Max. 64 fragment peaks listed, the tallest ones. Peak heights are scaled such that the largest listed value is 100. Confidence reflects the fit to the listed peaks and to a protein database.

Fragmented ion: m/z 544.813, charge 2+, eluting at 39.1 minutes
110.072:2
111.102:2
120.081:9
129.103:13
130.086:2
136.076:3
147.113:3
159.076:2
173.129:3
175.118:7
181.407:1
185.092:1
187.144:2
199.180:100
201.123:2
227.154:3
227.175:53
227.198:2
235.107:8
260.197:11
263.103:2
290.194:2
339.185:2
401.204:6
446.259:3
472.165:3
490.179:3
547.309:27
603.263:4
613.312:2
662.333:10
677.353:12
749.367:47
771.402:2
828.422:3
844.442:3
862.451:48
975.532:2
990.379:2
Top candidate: LLISDTGELK
How sure: almost certain
Could also be: none in contention
PTMs: none
Elemental formula: C48H85N11O17
Theoretical neutral mass: 1087.6125 Da
Share of listed intensity explained: 82%
Precursor neutral mass: 1087.611 Da
Fragment ions: 129.103 [y1-H2O], 130.086 [y1-NH3], 147.113 [y1], 159.076 [int TG], 173.129 [int IS-CO], 199.180 [a2], 201.123 [int IS], 227.175 [b2], 260.197 [y2], 401.204 [int TGEL], 446.259 [y4], 547.309 [y5], 662.333 [y6], 749.367 [y7], 844.442 [y8-H2O], 862.451 [y8], 975.532 [y9]

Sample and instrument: The biological source of the sample is Homo sapiens. Fragmented using HCD.